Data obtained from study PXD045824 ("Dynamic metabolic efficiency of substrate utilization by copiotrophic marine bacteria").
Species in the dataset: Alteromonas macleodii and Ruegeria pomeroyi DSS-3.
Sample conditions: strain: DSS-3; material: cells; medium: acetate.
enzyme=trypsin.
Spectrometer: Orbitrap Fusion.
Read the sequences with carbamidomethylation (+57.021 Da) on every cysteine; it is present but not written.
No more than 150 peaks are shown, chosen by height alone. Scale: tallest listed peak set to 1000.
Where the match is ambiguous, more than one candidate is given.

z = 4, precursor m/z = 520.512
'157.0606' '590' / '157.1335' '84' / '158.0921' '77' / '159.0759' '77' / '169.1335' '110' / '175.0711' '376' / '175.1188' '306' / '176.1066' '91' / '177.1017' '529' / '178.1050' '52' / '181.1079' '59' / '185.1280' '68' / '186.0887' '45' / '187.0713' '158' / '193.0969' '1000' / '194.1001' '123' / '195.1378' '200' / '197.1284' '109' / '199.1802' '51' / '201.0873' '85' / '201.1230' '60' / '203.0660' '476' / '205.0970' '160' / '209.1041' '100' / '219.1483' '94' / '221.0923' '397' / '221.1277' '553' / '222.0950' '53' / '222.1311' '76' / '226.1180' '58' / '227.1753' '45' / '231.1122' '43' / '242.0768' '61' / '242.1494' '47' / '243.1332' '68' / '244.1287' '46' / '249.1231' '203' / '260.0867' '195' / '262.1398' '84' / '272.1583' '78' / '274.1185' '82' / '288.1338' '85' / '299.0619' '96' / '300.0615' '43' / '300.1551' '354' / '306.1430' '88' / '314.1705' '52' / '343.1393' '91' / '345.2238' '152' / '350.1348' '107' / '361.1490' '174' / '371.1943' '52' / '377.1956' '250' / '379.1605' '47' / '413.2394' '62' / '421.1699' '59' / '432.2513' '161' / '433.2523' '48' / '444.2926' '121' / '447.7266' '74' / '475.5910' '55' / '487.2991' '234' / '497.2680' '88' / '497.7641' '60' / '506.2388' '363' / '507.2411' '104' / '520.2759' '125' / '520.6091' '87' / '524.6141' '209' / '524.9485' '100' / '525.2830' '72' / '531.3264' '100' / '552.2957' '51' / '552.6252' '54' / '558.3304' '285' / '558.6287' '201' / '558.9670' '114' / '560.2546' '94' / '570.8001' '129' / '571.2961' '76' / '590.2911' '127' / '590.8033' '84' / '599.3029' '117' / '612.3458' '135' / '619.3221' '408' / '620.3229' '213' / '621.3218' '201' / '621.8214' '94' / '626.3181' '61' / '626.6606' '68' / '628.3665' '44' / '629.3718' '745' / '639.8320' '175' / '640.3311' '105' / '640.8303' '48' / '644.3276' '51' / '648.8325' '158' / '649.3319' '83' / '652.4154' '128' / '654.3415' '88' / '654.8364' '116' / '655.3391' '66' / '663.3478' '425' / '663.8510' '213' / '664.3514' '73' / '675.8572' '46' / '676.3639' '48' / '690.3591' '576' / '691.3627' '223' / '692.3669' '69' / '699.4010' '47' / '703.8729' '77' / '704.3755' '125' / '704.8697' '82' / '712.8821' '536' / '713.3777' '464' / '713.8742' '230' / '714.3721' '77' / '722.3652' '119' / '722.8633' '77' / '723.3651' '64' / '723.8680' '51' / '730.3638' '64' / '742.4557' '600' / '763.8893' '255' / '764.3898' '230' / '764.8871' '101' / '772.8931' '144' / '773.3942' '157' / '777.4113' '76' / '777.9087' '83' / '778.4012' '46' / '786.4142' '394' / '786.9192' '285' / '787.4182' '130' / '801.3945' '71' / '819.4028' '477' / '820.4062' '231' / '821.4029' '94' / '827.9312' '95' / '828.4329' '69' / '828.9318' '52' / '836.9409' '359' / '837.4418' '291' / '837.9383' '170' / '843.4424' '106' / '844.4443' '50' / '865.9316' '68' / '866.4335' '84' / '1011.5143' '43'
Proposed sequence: SDGFTFVGTRPNRPDGLDK
How sure: 99%
Mods: none
Formula: C90H139N27O30
Monoisotopic mass: 2078.0181 Da
Matched intensity: 27%
Bonds covered: 9 of 18
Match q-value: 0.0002
Protein: Xanthine dehydrogenase family protein, large subunit (SPOA0414, Q5LKG7)
Position in protein: 8-26
Organism: Ruegeria pomeroyi
Annotated peaks: 175.07 [a2]; 203.07 [b2]; 242.08 [b3-H2O]; 244.13 [y2-H2O]; 260.09 [b3]; 262.14 [y2]; 288.13 [internal GFT-H2O]; 306.14 [internal GFT]; 475.59 [y13³⁺]; 524.61 [y14³⁺]; 524.95 [y14³⁺+i]; 525.28 [y14³⁺+2i]; 644.33 [y6]; 654.34 [y12-H2O²⁺]; 654.84 [y12-NH3²⁺]; 655.34 [y12-NH3²⁺+i]; 663.35 [y12²⁺]; 663.85 [y12²⁺+i]; 664.35 [y12²⁺+2i]; 703.87 [y13-H2O²⁺]; 704.38 [y13-NH3²⁺]; 712.88 [y13²⁺]; 713.38 [y13²⁺+i]; 713.87 [y13²⁺+2i]; 714.37 [y13²⁺+3i]; 777.41 [y14-H2O²⁺]; 777.91 [y14-NH3²⁺]; 786.41 [y14²⁺]; 786.92 [y14²⁺+i]; 787.42 [y14²⁺+2i]; 827.93 [y15-H2O²⁺]; 828.43 [y15-H2O²⁺+i]; 828.93 [y15-H2O²⁺+2i]; 836.94 [y15²⁺]; 837.44 [y15²⁺+i]; 837.94 [y15²⁺+2i]; 1011.51 [y9]
Likely co-fragmented peptide: GYEALEAMR, charge 2, m/z 520.25; its peaks: 175.12 [y1]; 221.09 [b2]; 350.13 [b3]; 377.20 [y3]; 421.17 [b4]; 506.24 [y4]; 619.32 [y5]; 690.36 [y6]; 819.40 [y7]